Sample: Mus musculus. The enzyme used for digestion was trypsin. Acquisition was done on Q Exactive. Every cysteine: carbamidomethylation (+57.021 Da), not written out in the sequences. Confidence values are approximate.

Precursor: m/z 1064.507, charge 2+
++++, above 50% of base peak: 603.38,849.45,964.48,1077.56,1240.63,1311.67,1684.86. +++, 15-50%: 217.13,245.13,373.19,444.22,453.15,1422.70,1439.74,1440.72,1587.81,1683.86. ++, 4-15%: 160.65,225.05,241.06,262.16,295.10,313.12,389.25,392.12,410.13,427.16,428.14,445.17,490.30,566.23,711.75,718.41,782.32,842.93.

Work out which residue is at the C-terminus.
That is arginine (R).

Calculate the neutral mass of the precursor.
The m/z less the proton mass (1.00728), all multiplied by 2, is 2126.999 Da.

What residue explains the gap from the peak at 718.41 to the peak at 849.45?
The match is methionine (M): gap 131.04, residue mass 131.04.

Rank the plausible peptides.
GDGTNPFQAYLDMDLTLTR
Estimated confidence: 0.99

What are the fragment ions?
217.13: internal PF-28
245.13: internal PF
313.12: b4-18
373.19: internal PFQ
389.25: y3
427.16: b5-18
428.14: b5-17
444.22: internal PFQA
445.17: b5
490.30: y4
603.38: y5
718.41: y6
849.45: y7
964.48: y8
1077.56: y9
1240.63: y10
1311.67: y11
1422.70: y12-17
1439.74: y12

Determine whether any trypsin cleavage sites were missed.
Zero missed sites.

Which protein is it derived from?
Reticulon-2 (Rtn2, O70622), residues 334 to 352.

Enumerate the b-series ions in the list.
b5.